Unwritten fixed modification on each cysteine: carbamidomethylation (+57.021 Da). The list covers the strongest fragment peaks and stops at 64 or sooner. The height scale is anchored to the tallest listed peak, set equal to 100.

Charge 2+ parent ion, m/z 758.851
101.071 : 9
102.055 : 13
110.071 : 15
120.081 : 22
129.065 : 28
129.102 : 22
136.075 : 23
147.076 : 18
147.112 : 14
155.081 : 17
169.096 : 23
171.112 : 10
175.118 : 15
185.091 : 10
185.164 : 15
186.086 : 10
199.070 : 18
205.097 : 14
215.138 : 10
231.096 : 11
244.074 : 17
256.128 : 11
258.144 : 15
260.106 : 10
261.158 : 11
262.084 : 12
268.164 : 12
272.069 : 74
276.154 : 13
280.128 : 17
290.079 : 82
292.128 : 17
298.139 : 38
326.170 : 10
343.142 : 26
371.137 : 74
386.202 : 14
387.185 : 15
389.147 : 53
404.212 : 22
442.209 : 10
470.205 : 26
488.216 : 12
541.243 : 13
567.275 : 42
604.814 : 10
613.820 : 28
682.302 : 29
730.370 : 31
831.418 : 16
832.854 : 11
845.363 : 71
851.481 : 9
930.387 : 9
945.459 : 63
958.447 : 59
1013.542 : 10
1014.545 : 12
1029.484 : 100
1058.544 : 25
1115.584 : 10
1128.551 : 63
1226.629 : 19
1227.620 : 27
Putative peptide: ECVVALYDYQEK
Assignment confidence: near certain, 99%
Mods: only the fixed ones
Chemical formula: C67H101N15O23S
Calculated monoisotopic mass: 1515.6915 Da
Share of listed intensity explained: 60%
Bond coverage: 10 of 11
Observed mass: 1515.687 Da
Stretches of unproven order: E1-C2
Fragment ions: 101.071 = imm Q; 102.055 = a1; 129.102 = y1-H2O; 136.075 = imm Y; 147.112 = y1; 171.112 = int VA; 258.144 = y2-H2O; 260.106 = int CV; 262.084 = a2; 272.069 = b2-H2O; 276.154 = y2; 290.079 = b2; 292.128 = int YQ; 371.137 = b3-H2O; 386.202 = y3-H2O; 387.185 = y3-NH3; 389.147 = b3; 404.212 = y3; 470.205 = b4-H2O; 488.216 = b4; 541.243 = b5-H2O; 567.275 = y4; 682.302 = y5; 845.363 = y6; 958.447 = y7; 1029.484 = y8; 1128.551 = y9; 1227.620 = y10

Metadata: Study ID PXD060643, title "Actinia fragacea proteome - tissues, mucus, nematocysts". Sample from Actinia fragacea. Sample details: material: nematocysts; extract: SDT buffer protein extract, trypsin digest. The digesting enzyme was trypsin. MS/MS acquired on Q Exactive HF.